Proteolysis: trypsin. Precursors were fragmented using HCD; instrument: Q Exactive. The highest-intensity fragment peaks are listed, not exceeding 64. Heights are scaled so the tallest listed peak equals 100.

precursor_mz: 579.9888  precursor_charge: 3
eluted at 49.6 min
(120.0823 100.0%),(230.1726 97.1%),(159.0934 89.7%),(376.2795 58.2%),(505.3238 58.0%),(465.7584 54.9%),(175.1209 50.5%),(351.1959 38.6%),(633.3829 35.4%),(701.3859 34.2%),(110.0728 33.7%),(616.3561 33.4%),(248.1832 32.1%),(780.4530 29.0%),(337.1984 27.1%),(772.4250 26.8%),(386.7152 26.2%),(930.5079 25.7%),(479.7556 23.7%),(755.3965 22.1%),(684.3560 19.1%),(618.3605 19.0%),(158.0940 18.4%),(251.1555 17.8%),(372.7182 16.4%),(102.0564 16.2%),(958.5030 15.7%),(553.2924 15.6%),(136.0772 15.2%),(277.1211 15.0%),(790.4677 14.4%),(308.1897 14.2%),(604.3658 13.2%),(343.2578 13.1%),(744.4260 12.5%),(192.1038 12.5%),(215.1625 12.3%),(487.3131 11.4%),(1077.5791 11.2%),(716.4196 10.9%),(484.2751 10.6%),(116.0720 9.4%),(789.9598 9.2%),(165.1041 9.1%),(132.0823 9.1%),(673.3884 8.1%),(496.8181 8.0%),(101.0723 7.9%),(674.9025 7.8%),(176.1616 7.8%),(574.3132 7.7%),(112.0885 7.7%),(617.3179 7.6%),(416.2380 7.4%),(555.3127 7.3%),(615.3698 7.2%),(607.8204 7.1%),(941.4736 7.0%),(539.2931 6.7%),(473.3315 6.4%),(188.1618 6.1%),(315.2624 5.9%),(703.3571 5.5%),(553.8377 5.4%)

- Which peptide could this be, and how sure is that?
  1) (+229.16)-RDAEAWFQEK(+229.16)	secure, 99%

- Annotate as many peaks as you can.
  120.0823 immonium F; 230.1726 tag ion; 159.0934 immonium W; 376.2795 y1; 505.3238 y2; 351.1959 b4++; 633.3829 y3; 701.3859 b4; 616.3561 y3-NH3; 780.4530 y4; 772.4250 b5; 386.7152 b5++; 930.5079 a6; 479.7556 b6++; 755.3965 b5-NH3; 684.3560 b4-NH3; 251.1555 b2++; 102.0564 immonium E; 958.5030 b6; 553.2924 b7++; 308.1897 y3-H2O++; 744.4260 a5; 487.3131 y2-H2O; 484.2751 b2-NH3; 673.3884 a4; 101.0723 immonium Q; 574.3132 prec-NH3+++; 112.0885 immonium R-NH3; 617.3179 b8++; 555.3127 b3-NH3; 615.3698 y3-H2O; 941.4736 b6-NH3

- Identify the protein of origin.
  Keratin, type I cytoskeletal 25 (Krt25, Q8VCW2, Mus musculus), residues 264 to 273 (other genes whose proteins hold it: 2).

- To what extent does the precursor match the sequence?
  By calculation the m/z is 579.9823, which means an error of +11.2 ppm.

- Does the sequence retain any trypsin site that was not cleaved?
  1 found, after R1.

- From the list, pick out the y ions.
  y1, y2, y3 and y4.